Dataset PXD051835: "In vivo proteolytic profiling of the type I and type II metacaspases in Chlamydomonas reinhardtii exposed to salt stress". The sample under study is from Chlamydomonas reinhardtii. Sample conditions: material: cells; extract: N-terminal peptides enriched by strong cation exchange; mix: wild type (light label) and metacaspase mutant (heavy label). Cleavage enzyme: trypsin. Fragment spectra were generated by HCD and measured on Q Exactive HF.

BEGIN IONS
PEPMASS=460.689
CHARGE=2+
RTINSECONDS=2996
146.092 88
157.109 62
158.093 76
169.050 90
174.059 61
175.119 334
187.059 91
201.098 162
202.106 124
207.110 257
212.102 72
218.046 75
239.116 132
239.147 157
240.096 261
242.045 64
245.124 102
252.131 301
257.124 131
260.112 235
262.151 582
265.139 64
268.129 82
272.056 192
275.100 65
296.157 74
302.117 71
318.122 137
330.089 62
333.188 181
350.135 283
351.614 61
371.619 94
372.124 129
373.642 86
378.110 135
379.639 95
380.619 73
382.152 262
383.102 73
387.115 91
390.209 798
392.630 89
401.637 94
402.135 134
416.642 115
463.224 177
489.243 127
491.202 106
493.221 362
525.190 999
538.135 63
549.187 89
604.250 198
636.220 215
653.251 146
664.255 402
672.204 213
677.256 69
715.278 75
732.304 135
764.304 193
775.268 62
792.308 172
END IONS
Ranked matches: {"[+42.0106]-M[+15.9949]DPEQSR": "probable, 95%"}
Elemental formula: C35H57N11O16S
Calculated monoisotopic mass: 919.3705 Da
Intensity explained: 19%
From protein: Uncharacterized protein (CHLRE_03g165976v5, A0A2K3DWQ3)
Residues: 1-7
Protein's organism: Chlamydomonas reinhardtii
Order taken from the database: M1-P3
Peaks accounted for:
175.119 y1 +R
262.151 y2 +S
390.209 y3 +Q
402.135 b3 +[+42.0106]-M[+15.9949]DP
157.109 y1-H2O
158.093 y1-NH3
245.124 y2-NH3